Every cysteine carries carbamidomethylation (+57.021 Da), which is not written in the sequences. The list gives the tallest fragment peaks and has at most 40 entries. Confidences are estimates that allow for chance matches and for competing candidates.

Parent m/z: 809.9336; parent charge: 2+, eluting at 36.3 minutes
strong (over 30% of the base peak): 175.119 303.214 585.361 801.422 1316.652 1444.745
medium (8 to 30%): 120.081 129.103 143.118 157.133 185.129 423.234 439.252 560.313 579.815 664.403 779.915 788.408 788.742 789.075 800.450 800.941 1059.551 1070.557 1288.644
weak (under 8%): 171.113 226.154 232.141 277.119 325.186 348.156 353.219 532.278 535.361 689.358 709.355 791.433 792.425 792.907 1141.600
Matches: {"ALFEAIEREQEKR": 0.99}
PTMs: none | Precursor mass error: +3.2 ppm | Cleavages seen: 8 of 12 | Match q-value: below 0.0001
Fragment ions: y(1) at 175.119 | y(2) at 303.214 | b(12) at 1444.745 | b(11) at 1316.652 | p-NH3^2 at 801.422 | y(9)^2 at 579.815 | immonium F at 120.081 | a(2) at 157.133 | y(6)^2 at 423.234 | b(2) at 185.129 | y(4) at 560.313 | b(9) at 1059.551 | y(8)-NH3 at 1070.557 | y(5) at 689.358 | int(FE) at 277.119 | y(9)-NH3 at 1141.600 | y(11)-NH3^2 at 709.355 | int(FEA) at 348.156 | b(5) at 532.278

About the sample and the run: organism=Streptomyces peucetius subsp. caesius. Digestion enzyme: trypsin. Mass spectrometer: Q Exactive HF. Fragmentation method: HCD.